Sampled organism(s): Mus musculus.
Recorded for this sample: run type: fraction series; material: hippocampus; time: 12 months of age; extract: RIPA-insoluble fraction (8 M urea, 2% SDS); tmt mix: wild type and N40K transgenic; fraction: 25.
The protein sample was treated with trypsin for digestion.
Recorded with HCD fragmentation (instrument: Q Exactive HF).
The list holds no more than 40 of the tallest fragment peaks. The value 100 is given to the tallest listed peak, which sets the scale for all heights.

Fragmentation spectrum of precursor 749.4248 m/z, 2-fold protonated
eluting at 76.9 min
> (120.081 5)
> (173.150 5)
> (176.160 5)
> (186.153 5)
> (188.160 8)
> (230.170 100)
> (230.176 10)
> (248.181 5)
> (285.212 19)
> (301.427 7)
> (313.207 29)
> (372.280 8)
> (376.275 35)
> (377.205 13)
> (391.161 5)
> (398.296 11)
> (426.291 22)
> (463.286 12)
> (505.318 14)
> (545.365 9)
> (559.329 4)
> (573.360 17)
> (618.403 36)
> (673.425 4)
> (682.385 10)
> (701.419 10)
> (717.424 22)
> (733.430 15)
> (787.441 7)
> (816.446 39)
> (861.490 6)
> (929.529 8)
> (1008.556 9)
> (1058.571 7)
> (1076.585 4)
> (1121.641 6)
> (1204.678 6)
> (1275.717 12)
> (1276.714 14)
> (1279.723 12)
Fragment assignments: {"120.081": "imm. F", "230.170": "tag ion", "376.275": "y1+", "377.205": "b1+", "391.161": "int(FQD)", "426.291": "b2-CH4SO+", "505.318": "y2+", "573.360": "b3-CH4SO+", "618.403": "y3+", "701.419": "b4-CH4SO+", "717.424": "prec-CH4SO++", "733.430": "y4+", "816.446": "b5-CH4SO+", "861.490": "y5+", "929.529": "b6-CH4SO+", "1008.556": "y6+", "1058.571": "b7-CH4SO+", "1121.641": "y7+"}
Best candidate: (tmt)-M(ox)LFQDLEK(tmt)
Est. probability: 0.99
Chemical formula: C62[13C]8H114N12[15N]2O19S
Precursor mass error: +2.4 ppm
Backbone bonds with an ion: 7 of 7
Neutral mass: 1496.835 Da